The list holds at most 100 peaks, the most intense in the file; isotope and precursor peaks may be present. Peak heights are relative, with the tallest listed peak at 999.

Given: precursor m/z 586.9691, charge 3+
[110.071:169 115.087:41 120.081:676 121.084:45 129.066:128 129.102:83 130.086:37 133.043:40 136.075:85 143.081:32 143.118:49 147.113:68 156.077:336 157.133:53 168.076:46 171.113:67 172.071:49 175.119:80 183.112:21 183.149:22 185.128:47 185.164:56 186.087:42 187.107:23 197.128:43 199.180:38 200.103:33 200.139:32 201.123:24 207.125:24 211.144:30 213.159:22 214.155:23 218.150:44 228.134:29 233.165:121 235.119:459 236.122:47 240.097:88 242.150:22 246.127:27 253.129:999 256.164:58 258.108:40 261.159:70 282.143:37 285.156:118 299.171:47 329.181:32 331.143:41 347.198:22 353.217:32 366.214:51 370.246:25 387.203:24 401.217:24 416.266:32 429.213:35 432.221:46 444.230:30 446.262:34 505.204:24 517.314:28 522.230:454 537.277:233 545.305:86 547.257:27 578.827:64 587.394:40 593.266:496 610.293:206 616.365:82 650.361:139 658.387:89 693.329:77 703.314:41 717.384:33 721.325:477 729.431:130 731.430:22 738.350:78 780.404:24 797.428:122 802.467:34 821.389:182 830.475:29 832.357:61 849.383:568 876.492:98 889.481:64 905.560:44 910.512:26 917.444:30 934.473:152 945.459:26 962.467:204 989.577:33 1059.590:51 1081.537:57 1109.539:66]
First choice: RYSDAQQLFLGNLPH
Est. probability: 0.99
Molecular formula: C79H119N23O23
Monoisotopic mass: 1757.8849 Da
Mass error: +0.3 ppm
Explained intensity: 71%
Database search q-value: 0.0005
Measured neutral mass: 1757.885 Da
Specificity: one end was not made by the enzyme
Annotation: 110.071 -> H immonium, 120.081 -> F immonium, 121.084 -> F immonium 13C, 136.075 -> Y immonium, 143.118 -> internal LG-CO, 156.077 -> y1, 171.113 -> internal LG, 172.071 -> internal GN, 183.149 -> internal LP-CO, 200.103 -> internal AQ, 200.139 -> internal NL-CO, 211.144 -> internal LP, 214.155 -> internal QL-CO, 228.134 -> internal NL, 233.165 -> internal LF-CO, 235.119 -> y2-H2O, 236.122 -> y2-H2O 13C, 242.150 -> internal QL, 253.129 -> y2, 261.159 -> internal LF, 285.156 -> internal LGN, 366.214 -> y3, 432.221 -> internal FLGN, 505.204 -> b4-NH3, 522.230 -> b4, 537.277 -> y5, 593.266 -> b5, 650.361 -> y6, 693.329 -> a6, 703.314 -> b6-H2O, 721.325 -> b6, 780.404 -> y7-NH3, 797.428 -> y7, 821.389 -> a7, 832.357 -> b7-NH3, 849.383 -> b7, 910.512 -> y8, 934.473 -> a8, 962.467 -> b8, 1081.537 -> a9, 1109.539 -> b9

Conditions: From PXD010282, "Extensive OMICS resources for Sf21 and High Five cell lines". Species listed for the study: Spodoptera frugiperda and Trichoplusia ni. Sample conditions: strain: Sf21; material: cells; extract: tryptic peptides, high pH reversed-phase prefractionated; method: MaxQuant Andromeda peak list, HCD FTMS. Proteins were proteolysed with trypsin. Note that fragments of known charge are reported as if singly charged.